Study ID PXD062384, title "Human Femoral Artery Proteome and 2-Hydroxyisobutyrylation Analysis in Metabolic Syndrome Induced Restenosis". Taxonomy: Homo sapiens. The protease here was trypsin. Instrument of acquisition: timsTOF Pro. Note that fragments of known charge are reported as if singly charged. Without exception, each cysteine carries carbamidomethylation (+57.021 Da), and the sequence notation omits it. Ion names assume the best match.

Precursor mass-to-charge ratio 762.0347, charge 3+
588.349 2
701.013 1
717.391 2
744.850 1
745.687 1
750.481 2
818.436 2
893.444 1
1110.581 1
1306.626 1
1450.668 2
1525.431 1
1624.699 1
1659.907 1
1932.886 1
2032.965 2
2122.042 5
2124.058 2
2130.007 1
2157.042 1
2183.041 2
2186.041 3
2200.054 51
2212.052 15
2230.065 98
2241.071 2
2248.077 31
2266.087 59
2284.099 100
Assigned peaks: 588.349 y5, 717.391 y6, 818.436 y7, 2183.041 y17, 1306.626 b10, 2284.099 prec
Sequence: TPVSDRVTK(hex)CCTESLVNR [30%]
Precursor neutral mass: 2283.082 Da